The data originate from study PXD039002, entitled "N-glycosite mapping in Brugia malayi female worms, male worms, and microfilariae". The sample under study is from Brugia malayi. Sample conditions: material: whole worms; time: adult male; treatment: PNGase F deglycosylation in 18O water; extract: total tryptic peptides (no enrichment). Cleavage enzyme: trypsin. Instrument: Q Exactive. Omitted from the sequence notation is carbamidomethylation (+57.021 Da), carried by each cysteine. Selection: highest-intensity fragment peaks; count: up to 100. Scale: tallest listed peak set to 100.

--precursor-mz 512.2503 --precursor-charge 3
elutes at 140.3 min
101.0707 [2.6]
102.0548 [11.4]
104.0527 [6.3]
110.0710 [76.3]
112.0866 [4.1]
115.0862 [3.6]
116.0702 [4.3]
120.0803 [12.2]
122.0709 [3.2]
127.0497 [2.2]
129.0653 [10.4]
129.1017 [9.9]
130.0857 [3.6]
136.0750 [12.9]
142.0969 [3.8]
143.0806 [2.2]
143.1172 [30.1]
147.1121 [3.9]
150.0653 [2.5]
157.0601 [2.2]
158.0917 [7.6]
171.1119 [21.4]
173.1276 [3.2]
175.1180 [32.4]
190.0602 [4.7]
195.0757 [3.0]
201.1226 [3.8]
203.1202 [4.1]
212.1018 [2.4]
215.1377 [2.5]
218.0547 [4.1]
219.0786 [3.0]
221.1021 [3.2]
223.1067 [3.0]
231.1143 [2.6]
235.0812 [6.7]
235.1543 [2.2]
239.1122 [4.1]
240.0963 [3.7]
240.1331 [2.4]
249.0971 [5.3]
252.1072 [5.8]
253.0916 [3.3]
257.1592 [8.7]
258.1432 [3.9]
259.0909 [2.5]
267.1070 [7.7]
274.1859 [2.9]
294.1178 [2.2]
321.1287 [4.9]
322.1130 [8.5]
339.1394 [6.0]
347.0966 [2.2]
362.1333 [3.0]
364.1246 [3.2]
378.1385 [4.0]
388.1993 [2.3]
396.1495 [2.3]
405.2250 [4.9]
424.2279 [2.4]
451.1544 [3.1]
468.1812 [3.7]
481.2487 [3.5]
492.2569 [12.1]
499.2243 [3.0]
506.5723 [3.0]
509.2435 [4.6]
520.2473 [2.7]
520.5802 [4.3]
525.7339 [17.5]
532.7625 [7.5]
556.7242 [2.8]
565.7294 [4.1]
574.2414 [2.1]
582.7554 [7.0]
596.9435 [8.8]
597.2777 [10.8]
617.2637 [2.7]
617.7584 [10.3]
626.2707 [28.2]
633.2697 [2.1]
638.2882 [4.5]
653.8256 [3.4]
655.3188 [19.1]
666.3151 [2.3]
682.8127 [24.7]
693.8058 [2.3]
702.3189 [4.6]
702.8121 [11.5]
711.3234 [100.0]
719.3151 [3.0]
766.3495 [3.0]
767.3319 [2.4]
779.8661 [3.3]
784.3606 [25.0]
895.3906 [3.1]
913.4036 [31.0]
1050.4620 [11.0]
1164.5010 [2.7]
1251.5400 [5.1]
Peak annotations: y1 +R (175.1180); y2 +V (274.1859); y3 +M (405.2250); y4 +S (492.2569); y5 +Y (655.3188); y6 +E (784.3606); y7 +E (913.4036); y8 +H (1050.4620); y8^2 (525.7339); y9 +N (1164.5010); y9^2 (582.7554); y10 +S (1251.5400); y10^2 (626.2707); y11^2 +I (682.8127); y12^2 +G (711.3234); b2 +IG (171.1119); y1-NH3 (158.0917); y2-NH3 (257.1592); y3-NH3 (388.1993); y5-NH3 (638.2882); y6-H2O (766.3495); y6-NH3 (767.3319); y7-H2O (895.3906); y9-NH3^2 (574.2414); y10-H2O^2 (617.2637); y10-NH3^2 (617.7584); y12-H2O^2 (702.3189); y12-NH3^2 (702.8121); a2 (143.1172); p-NH3^3 (506.5723); int(IS-CO) (173.1276); int(IS) (201.1226); int(MV-CO) (203.1202); int(SM) (219.0786); int(MV) (231.1143); int(HE-CO) (239.1122); int(GIS-H2O) (240.1331); int(HE-H2O) (249.0971); int(NH) (252.1072); int(GIS) (258.1432); int(EE) (259.0909); int(HE) (267.1070); int(SNH-H2O) (321.1287); int(SNH) (339.1394); int(HEE-H2O) (378.1385); int(HEE) (396.1495); int(SNHE) (468.1812); immonium E (102.0548); immonium M (104.0527); immonium H (110.0710); immonium R-NH3 (112.0866); immonium Y (136.0750)
Possible peptides: {"IGISNHEEYSMVR": "confident, 99%"}
Modified residues: none | Monoisotopic mass: 1533.7246 Da | Error: +2.9 ppm | Explained intensity: 76% | Backbone bonds with an ion: 12 of 12 | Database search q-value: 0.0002 | Protein match: BMA-TLN-1, isoform a (bma-tln-1, A0A0J9Y905) | Position in protein: 125-137 | Protein's organism: Brugia malayi | Neutral mass: 1533.729 Da | Order not shown by the fragments: none